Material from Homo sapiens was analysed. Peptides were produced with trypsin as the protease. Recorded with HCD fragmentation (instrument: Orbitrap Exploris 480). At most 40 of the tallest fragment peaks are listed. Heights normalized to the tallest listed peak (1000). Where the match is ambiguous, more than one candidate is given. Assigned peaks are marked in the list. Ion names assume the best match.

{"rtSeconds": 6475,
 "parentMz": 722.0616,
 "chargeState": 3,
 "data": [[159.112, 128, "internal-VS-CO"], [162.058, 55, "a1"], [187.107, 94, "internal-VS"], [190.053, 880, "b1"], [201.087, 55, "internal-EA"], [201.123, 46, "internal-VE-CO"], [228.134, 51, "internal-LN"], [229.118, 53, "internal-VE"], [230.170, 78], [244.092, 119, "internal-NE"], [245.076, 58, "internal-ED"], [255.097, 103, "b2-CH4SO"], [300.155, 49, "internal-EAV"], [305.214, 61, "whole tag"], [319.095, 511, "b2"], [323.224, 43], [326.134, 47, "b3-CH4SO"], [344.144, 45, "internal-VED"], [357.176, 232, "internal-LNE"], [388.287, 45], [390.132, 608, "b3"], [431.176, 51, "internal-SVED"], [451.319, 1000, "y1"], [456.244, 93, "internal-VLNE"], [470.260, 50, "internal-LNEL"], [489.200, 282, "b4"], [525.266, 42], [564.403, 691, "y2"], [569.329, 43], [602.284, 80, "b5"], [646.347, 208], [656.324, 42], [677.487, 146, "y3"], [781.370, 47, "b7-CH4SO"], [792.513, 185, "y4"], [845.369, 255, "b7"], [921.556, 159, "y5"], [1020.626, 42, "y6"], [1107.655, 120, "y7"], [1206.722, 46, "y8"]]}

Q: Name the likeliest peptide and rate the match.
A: (+42.01)-M(+15.99)EAVLNELVSVEDLLK(+304.21) (almost certain, 99%)